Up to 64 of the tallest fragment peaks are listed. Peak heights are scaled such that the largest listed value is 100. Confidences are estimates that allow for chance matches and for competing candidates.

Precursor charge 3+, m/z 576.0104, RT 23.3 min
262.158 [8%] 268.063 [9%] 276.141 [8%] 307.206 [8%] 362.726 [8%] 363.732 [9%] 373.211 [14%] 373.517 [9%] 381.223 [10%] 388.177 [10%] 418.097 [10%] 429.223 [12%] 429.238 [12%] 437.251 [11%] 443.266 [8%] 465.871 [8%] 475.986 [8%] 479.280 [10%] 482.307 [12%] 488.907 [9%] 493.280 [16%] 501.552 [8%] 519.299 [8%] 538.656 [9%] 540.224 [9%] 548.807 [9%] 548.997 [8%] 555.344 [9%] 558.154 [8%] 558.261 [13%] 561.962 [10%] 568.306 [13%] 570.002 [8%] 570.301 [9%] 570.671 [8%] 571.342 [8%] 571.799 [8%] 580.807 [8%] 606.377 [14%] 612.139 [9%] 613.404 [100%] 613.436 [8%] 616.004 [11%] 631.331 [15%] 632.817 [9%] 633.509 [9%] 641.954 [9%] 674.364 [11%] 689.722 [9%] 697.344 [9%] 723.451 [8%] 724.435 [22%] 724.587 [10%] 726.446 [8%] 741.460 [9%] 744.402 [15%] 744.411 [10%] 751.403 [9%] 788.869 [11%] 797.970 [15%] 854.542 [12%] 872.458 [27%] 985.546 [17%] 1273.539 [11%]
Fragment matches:
y6 613.404
y6 2+ 307.206
y7 741.460
y8 854.542
b2 276.141
b5 631.331
b6 744.411
b7 872.458
b8 985.546
b8 2+ 493.280
b14 2+ 797.970
y7-NH3 724.435
y7-NH3 2+ 362.726
p-H2O 3+ 570.002
int PGKAK 482.307
Best candidate: M(ox)KLQNLQLQPGKAKL
Confidence: near certain
Runners-up: -
Elemental formula: C76H136N22O21S | Backbone bonds with an ion: 7 of 14

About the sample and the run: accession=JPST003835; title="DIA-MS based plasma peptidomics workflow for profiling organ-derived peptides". The sample was prepared from Mus musculus. Digestion protocol: none (no protease). For these measurements the instrument was timsTOF HT.